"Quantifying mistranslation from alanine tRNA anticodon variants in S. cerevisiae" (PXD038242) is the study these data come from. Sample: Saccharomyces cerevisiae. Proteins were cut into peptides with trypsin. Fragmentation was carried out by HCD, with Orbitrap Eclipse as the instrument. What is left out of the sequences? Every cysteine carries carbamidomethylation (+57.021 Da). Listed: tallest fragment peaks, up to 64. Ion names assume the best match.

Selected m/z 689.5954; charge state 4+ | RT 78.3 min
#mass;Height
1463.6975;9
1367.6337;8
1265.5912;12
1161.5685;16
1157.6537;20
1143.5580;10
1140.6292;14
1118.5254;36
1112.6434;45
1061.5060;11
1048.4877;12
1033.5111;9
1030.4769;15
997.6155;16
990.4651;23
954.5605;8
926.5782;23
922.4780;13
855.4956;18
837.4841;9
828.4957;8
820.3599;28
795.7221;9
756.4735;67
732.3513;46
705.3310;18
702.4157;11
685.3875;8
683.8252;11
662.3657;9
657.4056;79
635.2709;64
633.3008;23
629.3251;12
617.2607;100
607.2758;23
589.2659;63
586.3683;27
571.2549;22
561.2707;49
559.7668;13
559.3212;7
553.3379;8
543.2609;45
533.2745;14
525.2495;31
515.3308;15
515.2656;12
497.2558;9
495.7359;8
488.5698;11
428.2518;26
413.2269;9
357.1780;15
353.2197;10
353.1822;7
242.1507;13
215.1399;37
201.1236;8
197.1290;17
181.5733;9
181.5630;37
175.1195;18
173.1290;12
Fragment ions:
175.1195 → y1
413.2269 → y3
705.3310 → y5
820.3599 → y6
990.4651 → y7
495.7359 → y7^2
1061.5060 → y8
1118.5254 → y9
559.7668 → y9^2
1265.5912 → y10
633.3008 → y10^2
683.8252 → y11^2
1463.6975 → y12
732.3513 → y12^2
488.5698 → y12^3
795.7221 → y20^3
353.1822 → b3-18
1048.4877 → b9-18
1161.5685 → b10-18
215.1399 → a2
357.1780 → internal AK[+42.0106]D
Candidate: EIQGWDHLSLLPTFGAK[+42.0106]DYETHR - secure
Modifications: acetylation on K17
Formula: C125H183N33O38
Monoisotopic mass: 2754.3402 Da
Bonds covered: 11 of 22
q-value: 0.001
From protein: Pyruvate decarboxylase isozyme 1 (PDC1, P06169)
Position in protein: 489-511
Protein's organism: Saccharomyces cerevisiae
Observed mass: 2754.352 Da
Termini: one end was not made by the enzyme
Residues whose order the peaks leave open: E1-Q3, G4-L11, Y19-E20, T21-H22